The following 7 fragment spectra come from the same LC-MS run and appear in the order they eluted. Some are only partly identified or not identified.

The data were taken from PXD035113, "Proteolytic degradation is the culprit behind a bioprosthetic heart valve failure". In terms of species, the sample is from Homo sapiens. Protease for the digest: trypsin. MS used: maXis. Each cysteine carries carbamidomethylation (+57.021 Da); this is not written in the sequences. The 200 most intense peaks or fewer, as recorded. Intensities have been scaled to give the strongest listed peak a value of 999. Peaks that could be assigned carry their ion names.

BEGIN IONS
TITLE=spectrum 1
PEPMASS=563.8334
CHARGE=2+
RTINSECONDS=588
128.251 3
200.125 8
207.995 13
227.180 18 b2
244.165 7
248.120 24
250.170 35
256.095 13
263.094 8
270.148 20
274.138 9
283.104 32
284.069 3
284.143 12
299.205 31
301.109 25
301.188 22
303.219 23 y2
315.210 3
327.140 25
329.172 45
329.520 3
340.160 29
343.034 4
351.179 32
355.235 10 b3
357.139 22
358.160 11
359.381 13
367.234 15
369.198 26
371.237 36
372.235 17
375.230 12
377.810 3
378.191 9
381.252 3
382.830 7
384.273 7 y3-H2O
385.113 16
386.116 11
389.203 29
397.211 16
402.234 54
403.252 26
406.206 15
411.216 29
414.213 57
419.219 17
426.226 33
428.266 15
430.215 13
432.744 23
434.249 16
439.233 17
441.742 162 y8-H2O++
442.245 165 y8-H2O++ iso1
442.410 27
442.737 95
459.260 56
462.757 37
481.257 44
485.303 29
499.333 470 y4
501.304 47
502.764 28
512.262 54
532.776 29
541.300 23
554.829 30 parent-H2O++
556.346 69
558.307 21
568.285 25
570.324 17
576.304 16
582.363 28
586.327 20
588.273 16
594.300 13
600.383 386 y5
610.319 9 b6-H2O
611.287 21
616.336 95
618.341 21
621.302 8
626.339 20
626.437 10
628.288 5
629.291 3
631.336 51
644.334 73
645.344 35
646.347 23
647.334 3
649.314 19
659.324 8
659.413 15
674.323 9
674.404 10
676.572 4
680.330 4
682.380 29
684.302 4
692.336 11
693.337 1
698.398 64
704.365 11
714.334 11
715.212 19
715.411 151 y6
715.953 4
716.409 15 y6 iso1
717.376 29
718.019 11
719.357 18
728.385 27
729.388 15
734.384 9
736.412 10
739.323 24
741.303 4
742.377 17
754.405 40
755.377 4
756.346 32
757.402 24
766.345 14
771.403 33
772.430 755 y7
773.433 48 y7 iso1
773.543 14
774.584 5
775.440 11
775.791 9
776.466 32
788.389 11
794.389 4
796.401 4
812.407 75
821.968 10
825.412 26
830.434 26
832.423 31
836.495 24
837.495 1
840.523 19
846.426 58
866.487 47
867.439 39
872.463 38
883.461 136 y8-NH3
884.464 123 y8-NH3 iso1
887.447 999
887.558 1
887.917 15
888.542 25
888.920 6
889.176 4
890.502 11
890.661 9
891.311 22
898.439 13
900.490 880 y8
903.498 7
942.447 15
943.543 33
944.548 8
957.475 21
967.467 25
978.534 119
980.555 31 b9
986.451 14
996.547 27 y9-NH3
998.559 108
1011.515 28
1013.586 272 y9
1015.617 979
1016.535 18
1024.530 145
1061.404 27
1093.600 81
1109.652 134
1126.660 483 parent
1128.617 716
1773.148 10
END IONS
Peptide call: LLQGDTPVRK (confidence 99%)
Theoretical neutral mass: 1125.6506 Da
Mass error: +1.5 ppm
Order taken from the database: P7-V8

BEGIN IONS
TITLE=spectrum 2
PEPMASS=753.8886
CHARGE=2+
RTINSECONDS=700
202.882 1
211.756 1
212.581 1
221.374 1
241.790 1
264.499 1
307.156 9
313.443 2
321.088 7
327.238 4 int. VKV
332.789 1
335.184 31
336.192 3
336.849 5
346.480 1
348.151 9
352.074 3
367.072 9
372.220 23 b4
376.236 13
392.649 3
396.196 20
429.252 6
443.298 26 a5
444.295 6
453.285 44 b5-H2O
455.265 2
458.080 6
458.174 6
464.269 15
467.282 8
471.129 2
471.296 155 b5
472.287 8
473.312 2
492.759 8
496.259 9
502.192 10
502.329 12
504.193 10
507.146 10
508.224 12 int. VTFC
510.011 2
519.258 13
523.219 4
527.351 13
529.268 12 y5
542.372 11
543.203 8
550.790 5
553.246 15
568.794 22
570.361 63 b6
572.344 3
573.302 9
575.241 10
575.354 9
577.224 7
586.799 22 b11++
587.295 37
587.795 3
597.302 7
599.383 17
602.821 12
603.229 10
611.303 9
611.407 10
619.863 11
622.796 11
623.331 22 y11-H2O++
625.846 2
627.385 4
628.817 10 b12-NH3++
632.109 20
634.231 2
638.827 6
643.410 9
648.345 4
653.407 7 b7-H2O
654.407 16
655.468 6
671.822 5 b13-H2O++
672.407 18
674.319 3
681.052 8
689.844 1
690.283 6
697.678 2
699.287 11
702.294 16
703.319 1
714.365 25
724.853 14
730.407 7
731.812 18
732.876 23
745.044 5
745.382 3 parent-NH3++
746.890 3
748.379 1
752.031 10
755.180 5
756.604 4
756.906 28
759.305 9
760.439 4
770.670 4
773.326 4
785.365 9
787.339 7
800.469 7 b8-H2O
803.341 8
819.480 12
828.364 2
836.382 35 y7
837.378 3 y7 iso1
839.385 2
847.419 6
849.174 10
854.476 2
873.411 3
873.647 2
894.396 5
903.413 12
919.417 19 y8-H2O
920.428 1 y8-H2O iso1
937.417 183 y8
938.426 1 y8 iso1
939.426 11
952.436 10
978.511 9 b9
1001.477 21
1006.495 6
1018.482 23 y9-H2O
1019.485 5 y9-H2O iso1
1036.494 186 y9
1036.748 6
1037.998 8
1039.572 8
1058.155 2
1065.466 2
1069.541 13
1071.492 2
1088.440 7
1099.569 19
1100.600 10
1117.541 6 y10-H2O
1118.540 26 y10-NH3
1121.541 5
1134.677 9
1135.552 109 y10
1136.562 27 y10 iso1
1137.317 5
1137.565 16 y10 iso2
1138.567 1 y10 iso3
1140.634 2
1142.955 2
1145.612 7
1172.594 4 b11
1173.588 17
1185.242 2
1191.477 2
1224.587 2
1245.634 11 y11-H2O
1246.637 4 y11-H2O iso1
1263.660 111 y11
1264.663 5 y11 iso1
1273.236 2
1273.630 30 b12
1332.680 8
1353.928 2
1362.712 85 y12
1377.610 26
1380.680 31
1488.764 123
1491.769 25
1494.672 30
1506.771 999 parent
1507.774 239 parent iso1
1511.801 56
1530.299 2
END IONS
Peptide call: SGVKVVTFCGHTSK (confidence 99%)
Theoretical neutral mass: 1505.7660 Da
Mass error: -2.3 ppm
Order taken from the database: S1-G2, F8-C9, G10-H11, S13-K14

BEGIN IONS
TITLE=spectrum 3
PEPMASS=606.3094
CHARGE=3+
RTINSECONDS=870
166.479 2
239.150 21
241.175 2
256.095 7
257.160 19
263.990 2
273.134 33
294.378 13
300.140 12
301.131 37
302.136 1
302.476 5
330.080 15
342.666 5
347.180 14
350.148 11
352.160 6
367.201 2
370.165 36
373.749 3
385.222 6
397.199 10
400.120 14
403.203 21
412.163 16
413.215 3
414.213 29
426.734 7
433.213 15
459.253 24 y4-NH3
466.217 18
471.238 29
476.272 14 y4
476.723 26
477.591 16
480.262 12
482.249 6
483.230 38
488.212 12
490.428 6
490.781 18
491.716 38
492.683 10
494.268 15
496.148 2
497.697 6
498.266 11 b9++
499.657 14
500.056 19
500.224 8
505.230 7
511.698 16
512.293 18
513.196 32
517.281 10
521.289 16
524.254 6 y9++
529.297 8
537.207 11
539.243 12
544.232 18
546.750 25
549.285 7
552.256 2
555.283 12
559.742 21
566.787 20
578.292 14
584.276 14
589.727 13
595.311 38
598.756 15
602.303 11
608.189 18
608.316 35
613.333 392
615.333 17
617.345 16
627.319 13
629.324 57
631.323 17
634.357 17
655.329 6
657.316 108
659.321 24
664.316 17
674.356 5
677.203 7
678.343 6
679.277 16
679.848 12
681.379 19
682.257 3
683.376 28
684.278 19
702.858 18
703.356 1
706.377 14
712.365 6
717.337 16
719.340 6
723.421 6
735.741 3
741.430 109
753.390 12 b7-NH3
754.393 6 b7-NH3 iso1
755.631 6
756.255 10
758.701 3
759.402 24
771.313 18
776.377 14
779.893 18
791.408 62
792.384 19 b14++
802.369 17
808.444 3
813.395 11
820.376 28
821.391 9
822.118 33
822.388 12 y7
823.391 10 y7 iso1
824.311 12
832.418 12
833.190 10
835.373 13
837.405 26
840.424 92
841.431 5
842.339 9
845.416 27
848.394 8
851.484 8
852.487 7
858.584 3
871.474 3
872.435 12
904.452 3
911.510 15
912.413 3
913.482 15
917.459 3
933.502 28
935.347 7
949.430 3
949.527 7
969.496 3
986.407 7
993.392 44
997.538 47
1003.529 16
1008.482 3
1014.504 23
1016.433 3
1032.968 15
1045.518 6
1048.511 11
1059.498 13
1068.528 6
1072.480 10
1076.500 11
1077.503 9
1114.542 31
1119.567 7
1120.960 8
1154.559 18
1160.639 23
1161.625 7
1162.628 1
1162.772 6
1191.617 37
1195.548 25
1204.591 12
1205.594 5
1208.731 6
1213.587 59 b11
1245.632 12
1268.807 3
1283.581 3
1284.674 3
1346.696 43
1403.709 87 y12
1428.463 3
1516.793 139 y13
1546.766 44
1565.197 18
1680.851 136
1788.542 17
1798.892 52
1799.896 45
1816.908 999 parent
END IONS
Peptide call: GDKLQVEQPSMQELSK (confidence 30%)

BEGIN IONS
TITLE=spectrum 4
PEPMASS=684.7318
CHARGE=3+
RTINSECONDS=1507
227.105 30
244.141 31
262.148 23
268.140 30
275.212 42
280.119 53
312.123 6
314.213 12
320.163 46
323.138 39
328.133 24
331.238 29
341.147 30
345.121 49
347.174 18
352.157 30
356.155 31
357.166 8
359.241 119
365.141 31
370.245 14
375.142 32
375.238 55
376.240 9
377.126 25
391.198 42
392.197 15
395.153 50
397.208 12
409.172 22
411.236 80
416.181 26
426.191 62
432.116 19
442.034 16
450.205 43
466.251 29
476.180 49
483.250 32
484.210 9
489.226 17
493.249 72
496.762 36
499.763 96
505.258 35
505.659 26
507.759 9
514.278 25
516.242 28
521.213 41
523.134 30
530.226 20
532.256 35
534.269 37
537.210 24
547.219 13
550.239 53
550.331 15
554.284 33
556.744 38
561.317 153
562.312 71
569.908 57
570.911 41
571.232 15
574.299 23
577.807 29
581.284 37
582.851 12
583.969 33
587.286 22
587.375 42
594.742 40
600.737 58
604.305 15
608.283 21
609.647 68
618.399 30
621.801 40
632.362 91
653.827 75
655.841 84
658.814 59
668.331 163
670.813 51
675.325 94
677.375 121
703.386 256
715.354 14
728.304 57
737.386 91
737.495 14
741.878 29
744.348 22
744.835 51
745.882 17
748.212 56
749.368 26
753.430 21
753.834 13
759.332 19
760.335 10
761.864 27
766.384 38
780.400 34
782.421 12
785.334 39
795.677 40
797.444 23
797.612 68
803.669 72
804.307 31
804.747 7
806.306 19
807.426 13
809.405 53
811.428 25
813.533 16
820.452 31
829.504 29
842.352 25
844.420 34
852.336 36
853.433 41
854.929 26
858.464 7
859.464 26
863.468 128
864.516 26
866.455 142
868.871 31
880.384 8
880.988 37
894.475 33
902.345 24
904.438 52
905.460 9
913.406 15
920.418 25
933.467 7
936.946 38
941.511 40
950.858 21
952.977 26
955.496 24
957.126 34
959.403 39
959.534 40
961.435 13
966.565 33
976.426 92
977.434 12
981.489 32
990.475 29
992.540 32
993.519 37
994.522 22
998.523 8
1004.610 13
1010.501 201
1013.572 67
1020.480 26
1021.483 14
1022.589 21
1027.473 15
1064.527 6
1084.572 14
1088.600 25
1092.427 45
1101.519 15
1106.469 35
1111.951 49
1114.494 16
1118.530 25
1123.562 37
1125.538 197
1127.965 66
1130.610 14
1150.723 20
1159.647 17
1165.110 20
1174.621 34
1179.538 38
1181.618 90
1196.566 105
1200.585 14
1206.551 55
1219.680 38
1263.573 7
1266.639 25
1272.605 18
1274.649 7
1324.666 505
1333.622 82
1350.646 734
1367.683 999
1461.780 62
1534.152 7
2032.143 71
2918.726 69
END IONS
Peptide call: not identified

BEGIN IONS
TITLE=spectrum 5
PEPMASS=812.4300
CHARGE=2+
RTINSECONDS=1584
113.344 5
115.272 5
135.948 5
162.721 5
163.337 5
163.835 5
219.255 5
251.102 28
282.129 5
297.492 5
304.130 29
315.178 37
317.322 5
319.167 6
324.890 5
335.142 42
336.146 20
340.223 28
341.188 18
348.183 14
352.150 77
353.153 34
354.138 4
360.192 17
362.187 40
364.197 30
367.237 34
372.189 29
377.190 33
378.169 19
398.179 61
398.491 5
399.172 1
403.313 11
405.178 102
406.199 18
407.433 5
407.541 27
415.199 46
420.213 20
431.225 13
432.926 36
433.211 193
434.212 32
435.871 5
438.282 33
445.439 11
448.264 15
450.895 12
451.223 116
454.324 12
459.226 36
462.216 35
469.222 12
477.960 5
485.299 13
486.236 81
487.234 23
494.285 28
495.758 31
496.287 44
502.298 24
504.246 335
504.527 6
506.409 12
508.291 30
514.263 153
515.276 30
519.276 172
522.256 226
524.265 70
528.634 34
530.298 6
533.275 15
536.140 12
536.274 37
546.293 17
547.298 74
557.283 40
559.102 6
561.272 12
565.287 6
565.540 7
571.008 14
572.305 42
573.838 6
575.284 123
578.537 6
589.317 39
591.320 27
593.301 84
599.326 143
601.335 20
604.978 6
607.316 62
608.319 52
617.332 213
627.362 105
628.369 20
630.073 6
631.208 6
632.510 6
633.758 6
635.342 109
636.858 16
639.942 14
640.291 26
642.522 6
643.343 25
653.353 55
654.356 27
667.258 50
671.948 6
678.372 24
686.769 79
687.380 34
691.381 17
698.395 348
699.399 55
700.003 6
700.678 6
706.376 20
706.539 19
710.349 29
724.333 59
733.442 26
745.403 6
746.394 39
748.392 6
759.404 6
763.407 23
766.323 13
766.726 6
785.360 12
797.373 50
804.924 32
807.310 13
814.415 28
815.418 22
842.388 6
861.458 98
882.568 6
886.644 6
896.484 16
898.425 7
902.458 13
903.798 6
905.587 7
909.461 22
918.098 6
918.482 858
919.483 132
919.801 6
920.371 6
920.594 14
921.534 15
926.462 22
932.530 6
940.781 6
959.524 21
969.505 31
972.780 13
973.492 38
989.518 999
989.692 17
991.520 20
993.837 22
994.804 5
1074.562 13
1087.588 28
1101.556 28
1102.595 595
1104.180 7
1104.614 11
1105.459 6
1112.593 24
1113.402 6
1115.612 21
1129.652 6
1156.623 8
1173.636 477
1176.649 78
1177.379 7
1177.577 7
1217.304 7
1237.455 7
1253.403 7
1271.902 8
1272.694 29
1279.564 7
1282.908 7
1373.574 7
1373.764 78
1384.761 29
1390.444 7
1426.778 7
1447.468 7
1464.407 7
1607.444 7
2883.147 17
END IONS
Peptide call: none found

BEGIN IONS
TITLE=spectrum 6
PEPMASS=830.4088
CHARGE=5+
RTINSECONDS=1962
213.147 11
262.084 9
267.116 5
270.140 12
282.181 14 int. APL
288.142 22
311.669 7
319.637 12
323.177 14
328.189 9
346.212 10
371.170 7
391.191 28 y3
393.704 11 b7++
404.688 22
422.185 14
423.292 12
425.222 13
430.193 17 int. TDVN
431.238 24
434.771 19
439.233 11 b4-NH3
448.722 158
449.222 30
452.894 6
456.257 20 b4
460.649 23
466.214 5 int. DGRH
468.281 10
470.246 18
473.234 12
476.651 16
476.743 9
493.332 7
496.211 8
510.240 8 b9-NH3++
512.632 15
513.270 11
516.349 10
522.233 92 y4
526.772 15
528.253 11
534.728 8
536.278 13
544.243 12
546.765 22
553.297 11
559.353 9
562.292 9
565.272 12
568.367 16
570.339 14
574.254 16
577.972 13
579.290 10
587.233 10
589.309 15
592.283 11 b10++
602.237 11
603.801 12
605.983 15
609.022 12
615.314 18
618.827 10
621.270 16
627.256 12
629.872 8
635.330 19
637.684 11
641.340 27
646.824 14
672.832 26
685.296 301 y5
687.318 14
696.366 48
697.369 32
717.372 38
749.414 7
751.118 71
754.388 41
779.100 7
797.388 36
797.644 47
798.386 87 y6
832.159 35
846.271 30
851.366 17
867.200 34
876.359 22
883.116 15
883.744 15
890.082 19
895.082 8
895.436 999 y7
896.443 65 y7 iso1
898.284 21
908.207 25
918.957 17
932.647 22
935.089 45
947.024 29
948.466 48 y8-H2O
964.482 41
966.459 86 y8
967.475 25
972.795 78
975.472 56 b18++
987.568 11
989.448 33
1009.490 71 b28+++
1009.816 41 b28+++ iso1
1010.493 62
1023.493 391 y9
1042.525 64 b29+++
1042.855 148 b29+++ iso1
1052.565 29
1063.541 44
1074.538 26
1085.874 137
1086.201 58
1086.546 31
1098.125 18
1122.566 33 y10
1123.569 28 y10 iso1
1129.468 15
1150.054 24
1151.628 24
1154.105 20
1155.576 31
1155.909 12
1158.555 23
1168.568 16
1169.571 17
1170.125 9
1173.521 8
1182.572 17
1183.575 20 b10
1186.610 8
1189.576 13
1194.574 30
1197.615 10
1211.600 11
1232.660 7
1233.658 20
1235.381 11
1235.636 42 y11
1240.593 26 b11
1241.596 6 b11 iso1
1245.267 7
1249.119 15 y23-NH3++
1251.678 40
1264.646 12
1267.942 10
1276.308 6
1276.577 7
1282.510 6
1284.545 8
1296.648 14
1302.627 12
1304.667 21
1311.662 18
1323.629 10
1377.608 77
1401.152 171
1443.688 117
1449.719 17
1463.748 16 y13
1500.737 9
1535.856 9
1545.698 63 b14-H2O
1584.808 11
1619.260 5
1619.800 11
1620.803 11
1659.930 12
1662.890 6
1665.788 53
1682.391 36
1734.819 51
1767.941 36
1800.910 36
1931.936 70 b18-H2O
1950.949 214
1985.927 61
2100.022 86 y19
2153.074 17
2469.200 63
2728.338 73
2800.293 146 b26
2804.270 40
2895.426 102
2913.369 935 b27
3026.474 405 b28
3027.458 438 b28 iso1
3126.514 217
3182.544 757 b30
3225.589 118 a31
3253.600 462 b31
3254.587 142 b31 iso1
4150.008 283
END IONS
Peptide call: LRGEQMASYFGHSVAVTDVNGDGRHDLLVGAPLYMESR (confidence 90%)
Theoretical neutral mass: 4147.0004 Da
Mass error: +1.7 ppm
Order taken from the database: L1-E4, Q5-A7, S8-F10, H12-D18, N20-H25, E36-R38

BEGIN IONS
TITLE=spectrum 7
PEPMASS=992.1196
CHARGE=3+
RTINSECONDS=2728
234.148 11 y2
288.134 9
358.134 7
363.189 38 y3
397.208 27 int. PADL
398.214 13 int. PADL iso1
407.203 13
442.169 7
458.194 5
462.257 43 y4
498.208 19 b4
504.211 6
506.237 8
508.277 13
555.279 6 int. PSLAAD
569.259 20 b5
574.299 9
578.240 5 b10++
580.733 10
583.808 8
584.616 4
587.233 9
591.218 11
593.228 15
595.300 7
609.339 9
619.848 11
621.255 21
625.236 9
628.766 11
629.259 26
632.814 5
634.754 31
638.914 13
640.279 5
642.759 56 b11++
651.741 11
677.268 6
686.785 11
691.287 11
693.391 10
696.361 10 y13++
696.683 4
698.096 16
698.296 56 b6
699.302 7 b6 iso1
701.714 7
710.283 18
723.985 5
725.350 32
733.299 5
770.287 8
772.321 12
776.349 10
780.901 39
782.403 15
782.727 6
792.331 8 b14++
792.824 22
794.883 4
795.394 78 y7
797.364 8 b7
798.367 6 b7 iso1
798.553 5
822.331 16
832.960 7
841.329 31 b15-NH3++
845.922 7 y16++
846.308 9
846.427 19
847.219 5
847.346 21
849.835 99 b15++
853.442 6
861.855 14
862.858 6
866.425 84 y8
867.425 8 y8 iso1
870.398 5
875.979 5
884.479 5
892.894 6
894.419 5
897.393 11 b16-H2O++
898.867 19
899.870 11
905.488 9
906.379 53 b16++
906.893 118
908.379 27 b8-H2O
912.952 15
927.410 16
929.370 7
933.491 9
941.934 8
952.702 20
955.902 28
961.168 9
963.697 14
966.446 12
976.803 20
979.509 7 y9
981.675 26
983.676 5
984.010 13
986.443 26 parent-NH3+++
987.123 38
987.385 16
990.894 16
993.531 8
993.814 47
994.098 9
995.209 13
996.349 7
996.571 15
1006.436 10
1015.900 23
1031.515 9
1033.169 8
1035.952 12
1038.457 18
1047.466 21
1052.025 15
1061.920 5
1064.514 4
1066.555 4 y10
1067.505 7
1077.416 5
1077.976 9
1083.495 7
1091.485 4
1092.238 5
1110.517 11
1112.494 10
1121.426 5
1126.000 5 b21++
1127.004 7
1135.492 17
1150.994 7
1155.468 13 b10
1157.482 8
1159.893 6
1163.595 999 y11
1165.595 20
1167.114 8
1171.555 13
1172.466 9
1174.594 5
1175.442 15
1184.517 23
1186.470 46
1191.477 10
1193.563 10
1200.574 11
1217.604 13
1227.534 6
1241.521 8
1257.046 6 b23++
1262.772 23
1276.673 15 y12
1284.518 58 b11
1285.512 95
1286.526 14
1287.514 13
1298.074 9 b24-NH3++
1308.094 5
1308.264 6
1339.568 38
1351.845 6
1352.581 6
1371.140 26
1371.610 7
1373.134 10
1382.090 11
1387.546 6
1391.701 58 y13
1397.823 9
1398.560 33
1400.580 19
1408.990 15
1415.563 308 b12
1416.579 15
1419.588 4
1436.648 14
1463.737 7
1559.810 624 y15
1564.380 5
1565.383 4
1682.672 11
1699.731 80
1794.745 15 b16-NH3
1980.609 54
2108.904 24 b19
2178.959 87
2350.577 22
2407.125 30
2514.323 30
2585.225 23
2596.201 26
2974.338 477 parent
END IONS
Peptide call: SHCIAEVENDEMPADLPSLAADFVESK (confidence 99%)
Theoretical neutral mass: 2973.3372 Da
Mass error: -0.1 ppm
Order taken from the database: S1-I4, E8-D10, P13-A14, D22-F23, S26-K27